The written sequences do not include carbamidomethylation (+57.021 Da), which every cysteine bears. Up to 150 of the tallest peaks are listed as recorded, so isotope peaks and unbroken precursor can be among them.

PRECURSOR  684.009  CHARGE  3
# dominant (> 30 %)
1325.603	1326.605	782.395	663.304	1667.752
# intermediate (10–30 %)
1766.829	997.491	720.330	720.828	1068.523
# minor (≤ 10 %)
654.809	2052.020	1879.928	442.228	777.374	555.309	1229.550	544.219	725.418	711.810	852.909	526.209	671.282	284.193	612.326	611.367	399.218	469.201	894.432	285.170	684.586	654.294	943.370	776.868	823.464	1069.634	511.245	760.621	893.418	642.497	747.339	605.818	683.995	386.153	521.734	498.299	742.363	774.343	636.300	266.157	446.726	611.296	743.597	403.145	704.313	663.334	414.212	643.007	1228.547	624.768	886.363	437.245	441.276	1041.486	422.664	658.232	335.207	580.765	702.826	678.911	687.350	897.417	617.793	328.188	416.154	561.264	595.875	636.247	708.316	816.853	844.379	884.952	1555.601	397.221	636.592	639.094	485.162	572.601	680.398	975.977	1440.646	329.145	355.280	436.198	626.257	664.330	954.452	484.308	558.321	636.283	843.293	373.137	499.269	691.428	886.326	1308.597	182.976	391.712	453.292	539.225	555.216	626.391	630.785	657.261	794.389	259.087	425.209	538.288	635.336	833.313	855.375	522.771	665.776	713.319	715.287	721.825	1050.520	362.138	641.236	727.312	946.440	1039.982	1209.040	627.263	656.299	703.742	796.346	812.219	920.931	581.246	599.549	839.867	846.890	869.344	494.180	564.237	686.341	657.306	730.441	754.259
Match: VAIVDINPCASQPCQLHK
Chance of being right: 99%
PTMs: only the fixed ones
Formula: C87H144N26O27S2
Calculated mass: 2049.0136 Da
Order not shown by the fragments: S11-Q12, P13-L16, H17-K18
Peak labels:
  284.19 b3
  328.19 internal IVD
  442.23 internal VDIN
  498.30 b5
  544.22 internal PCASQ
  611.37 b6
  654.29 y11-H2O++
  663.30 y11++
  711.81 y12-NH3++
  720.33 y12++
  720.83 y12++ isotope
  725.42 b7
  776.87 y13++
  782.40 y6
  893.42 y7-NH3
  975.98 y17++
  997.49 y8
  1050.52 y9-H2O
  1068.52 y9
  1228.55 y10
  1308.60 y11-NH3
  1325.60 y11
  1326.61 y11 isotope
  1667.75 y14
  1766.83 b16
  1879.93 y16

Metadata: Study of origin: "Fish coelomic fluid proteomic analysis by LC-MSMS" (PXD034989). Protease used: trypsin. Instrument: timsTOF Pro.